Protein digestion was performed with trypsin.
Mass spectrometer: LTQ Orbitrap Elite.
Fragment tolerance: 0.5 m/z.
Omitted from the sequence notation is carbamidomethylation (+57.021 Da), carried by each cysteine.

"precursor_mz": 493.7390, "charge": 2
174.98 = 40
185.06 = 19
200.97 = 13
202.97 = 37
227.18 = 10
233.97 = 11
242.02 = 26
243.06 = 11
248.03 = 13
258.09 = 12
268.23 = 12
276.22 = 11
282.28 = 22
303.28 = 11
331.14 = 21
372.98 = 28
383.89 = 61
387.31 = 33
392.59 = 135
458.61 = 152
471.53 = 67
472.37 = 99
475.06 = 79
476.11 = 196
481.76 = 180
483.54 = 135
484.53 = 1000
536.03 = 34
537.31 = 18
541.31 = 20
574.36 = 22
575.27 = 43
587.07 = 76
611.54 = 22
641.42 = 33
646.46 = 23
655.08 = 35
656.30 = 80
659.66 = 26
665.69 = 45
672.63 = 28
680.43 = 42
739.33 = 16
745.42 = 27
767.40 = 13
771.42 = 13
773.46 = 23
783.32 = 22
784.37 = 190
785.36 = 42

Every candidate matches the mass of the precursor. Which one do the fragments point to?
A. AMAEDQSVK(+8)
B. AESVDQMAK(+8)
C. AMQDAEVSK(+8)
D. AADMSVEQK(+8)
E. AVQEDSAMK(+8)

The answer is C, AMQDAEVSK(+8). Matched b and y ions by option: 5 for A, 4 for B, 10 for C, 4 for D and 1 for E.

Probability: 0.99
Ion assignments: 174.98 a(2); 202.97 b(2); 242.02 y(2); 331.14 b(3); 392.59 y(7)++; 458.61 y(8)++; 484.53 prec-H2O++; 541.31 y(5); 656.30 y(6); 745.42 b(7); 784.37 y(7); 785.36 y(7) isotope